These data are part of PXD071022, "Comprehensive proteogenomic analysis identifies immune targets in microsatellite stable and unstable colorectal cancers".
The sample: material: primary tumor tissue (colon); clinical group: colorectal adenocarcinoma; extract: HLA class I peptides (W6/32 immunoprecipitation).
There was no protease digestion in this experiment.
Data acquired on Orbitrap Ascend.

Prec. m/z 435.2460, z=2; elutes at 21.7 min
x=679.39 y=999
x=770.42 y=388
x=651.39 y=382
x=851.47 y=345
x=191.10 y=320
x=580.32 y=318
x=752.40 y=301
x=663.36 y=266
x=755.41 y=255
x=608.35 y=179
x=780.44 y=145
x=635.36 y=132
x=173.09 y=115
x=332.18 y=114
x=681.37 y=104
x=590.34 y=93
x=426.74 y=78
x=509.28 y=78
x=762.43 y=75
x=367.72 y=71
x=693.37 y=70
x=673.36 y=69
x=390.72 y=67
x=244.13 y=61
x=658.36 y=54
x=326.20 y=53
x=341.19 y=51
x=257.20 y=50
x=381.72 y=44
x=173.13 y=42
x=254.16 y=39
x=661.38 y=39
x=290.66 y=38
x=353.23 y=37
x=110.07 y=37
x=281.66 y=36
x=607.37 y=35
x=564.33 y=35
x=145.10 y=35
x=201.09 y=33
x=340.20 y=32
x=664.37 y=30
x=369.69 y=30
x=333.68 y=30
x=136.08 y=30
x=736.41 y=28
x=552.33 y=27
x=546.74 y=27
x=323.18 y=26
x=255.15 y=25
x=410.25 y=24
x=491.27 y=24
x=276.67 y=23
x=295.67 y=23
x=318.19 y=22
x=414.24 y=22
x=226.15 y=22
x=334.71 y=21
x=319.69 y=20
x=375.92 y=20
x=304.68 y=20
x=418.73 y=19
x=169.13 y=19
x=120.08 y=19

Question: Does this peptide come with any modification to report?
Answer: Modifications to report: none.

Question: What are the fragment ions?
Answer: {"169.13": "a(2)", "173.09": "y(2)-H2O", "191.10": "y(2)", "244.13": "y(3)-H2O", "254.16": "PR internal", "295.67": "b(6)-H2O^2", "304.68": "b(6)^2", "340.20": "b(7)^2", "353.23": "b(3)", "381.72": "b(8)-H2O^2", "390.72": "b(8)^2", "410.25": "b(4)", "509.28": "PRGPT internal", "580.32": "PRGPTA internal", "590.34": "b(6)-H2O", "608.35": "b(6)", "651.39": "a(7)", "661.38": "b(7)-H2O", "673.36": "y(7)", "679.39": "b(7)", "752.40": "y(8)-H2O", "762.43": "b(8)-H2O", "770.42": "y(8)", "780.44": "b(8)"}

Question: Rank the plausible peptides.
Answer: VPRGPTATA
Match probability: 0.99

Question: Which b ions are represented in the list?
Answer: b3, b4, b6, b7 and b8.

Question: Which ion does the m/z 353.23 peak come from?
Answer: m/z 353.23 represents b(3), namely the first 3 residues (VPR), charge 1+.

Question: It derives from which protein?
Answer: Heat shock protein beta-8 (HSPB8, Q9UJY1), residues 69 to 77.

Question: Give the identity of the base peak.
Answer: m/z 679.39 is assigned as b(7), that is, the first 7 residues (VPRGPTA), charge 1+.